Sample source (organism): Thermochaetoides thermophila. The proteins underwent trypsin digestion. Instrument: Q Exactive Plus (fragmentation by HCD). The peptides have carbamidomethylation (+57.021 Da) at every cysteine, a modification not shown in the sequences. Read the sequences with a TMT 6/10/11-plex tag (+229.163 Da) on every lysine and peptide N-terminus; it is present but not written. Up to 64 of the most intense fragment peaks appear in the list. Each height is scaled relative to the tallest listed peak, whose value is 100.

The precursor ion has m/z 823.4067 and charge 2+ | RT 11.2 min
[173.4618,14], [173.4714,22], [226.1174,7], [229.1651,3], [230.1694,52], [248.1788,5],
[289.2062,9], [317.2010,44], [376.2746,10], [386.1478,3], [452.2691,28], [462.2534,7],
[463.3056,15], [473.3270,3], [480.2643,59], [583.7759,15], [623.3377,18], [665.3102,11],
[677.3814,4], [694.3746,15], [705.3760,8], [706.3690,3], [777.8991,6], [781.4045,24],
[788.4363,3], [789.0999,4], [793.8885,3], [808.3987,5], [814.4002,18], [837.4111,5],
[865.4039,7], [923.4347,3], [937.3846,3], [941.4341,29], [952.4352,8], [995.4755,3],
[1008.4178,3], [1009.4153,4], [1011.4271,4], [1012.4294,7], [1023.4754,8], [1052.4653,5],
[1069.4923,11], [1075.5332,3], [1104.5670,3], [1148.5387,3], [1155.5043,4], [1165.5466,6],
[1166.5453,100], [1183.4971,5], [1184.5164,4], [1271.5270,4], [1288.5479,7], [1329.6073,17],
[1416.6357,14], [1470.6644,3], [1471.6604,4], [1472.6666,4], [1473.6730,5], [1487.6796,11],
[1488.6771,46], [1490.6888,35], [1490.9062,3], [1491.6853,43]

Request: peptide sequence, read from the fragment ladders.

Precursor m/z = 823.4067, charge = 2+, neutral mass = 1644.799 Da.

y ions: C-terminus first, starting mass water plus a proton (19.018):
y1 376.2746: +357.2568 = K(+229.16)
y2 463.3056: +87.0310 = S
y3 623.3377: +160.0321 = C(+57.02)
y4 694.3746: +71.0369 = A
y5 781.4045: +87.0299 = S
y6 941.4341: +160.0296 = C(+57.02)
y7 1069.4923: +128.0582 = Q
y8 1166.5453: +97.0530 = P
y9 1329.6073: +163.0620 = Y
From the last y ion to the intact peptide (MH+): 316.20 = S with the terminal +229.16

b ions: N-terminus first, starting mass one proton (1.007):
b1 317.2010: +316.1937 = S with the terminal +229.16
b2 480.2643: +163.0633 = Y
b4 705.3760: +225.1117 = maybe P + Q; order not shown
b5 865.4039: +160.0279 = C(+57.02)
b6 952.4352: +87.0313 = S
b7 1023.4754: +71.0402 = A
b8 1183.4971: +160.0217 = C(+57.02)
Step from the final b ion to the whole peptide (MH+ - H2O): 444.30 = maybe K(+229.16) + S; order not shown

The matched peptide is SYPQCSACSK, calculated mass 1644.801 Da.

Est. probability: 0.99
Fragment annotation: {"1166.5453": "y8", "480.2643": "b2", "230.1694": "intact tag", "317.2010": "b1", "941.4341": "y6", "452.2691": "a2", "781.4045": "y5", "814.4002": "precursor-H2O²⁺", "623.3377": "y3", "1329.6073": "y9", "463.3056": "y2", "694.3746": "y4", "583.7759": "y8²⁺", "665.3102": "y9²⁺", "1069.4923": "y7", "376.2746": "y1", "289.2062": "a1", "705.3760": "b4", "1023.4754": "b7", "952.4352": "b6", "865.4039": "b5", "462.2534": "b2-H2O", "226.1174": "internal PQ", "837.4111": "a5", "1183.4971": "b8", "1052.4653": "y7-NH3", "677.3814": "a4", "1155.5043": "a8", "1148.5387": "y8-H2O", "995.4755": "a7", "386.1478": "internal PQC"}